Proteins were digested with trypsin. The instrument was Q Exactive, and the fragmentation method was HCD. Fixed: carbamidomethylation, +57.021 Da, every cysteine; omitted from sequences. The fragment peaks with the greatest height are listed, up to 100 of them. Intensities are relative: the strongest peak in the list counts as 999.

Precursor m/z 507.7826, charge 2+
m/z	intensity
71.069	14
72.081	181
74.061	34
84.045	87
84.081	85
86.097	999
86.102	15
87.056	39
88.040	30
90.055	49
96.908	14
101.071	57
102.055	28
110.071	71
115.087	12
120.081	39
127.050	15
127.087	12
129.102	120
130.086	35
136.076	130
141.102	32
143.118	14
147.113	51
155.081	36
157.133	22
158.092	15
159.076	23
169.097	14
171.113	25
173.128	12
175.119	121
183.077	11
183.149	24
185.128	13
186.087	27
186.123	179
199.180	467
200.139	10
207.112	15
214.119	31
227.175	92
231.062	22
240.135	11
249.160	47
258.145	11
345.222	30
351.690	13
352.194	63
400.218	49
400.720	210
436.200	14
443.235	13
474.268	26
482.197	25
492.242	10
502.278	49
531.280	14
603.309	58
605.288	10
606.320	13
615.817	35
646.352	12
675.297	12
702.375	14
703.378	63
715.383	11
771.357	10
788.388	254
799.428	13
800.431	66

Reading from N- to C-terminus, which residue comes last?
Residue: arginine (R).

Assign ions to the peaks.
72.081 imm(V)
84.045 imm(E-H2O)
86.097 imm(L/I)
101.071 imm(Q)
102.055 imm(E)
143.118 internal IG-CO
158.092 y1-NH3
171.113 internal IG
175.119 y1
186.087 internal GQ
199.180 a2
227.175 b2
345.222 y3
474.268 y4
603.309 y5
771.357 y7-NH3
788.388 y7

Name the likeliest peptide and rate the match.
LIGQEEAVR
Certainty: 95%
Also possible: none

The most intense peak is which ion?
The ion at m/z 86.097 is imm(L/I), corresponding to the immonium ion of leucine or isoleucine.